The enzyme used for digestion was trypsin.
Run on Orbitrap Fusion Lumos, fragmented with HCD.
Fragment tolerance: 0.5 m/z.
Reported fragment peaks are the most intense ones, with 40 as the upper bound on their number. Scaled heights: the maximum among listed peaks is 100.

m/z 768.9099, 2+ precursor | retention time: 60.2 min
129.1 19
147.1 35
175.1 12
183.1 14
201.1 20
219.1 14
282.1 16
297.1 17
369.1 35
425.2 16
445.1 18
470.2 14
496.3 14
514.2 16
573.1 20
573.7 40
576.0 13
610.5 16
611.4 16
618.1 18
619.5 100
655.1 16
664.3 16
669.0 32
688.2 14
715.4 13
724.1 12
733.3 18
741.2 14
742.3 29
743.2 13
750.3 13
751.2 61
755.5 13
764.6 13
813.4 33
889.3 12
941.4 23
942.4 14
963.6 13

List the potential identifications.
{"LSVPAQQASGQTPPR": "very strong"}

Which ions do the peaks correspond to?
y1	175.1
b2	201.1
b3-H2O	282.1
y3	369.1
y4	470.2
y12++	619.5
y13++	669.0
y7	742.3
y7 isotope	743.2
y8	813.4
y9	941.4
y9 isotope	942.4

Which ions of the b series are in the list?
b2.

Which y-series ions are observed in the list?
y1, y3, y4, y7, y8, y9, y12 and y13.

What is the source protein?
ETS-related transcription factor Elf-2 (Elf2, Q9JHC9), residues 512 to 526.

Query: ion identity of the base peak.
The peak at m/z 619.5 is y12++: the last 12 residues (PAQQASGQTPPR), charge 2+.